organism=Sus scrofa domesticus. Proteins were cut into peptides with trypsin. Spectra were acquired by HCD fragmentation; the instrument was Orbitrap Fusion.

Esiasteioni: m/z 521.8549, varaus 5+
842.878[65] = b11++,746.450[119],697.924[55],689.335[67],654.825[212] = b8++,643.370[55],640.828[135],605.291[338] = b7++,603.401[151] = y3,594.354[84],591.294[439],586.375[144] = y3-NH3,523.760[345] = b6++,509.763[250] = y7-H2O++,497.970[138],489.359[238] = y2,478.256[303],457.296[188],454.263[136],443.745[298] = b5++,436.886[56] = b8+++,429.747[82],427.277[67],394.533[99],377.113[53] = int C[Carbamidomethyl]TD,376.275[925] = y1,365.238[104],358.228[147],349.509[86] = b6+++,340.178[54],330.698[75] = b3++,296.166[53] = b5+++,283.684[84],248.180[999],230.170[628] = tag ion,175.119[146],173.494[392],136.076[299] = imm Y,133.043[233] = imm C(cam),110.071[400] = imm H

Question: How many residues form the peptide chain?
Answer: Its length is 17 residues.

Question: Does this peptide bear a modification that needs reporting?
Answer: Yes (a TMT 6/10/11-plex tag on the N-terminus, carbamidomethylation on C6, carbamidomethylation on C9, carbamidomethylation on C12 and a TMT 6/10/11-plex tag on K17).

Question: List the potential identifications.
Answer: [TMT6plex]-HRHPEC[Carbamidomethyl]YVC[Carbamidomethyl]TDC[Carbamidomethyl]GTNLK[TMT6plex], probability 0.99

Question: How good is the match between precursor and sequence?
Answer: Calculated m/z 521.8553 implies an error of -0.8 ppm.

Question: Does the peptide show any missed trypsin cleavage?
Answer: Count: 1. Location: after R2.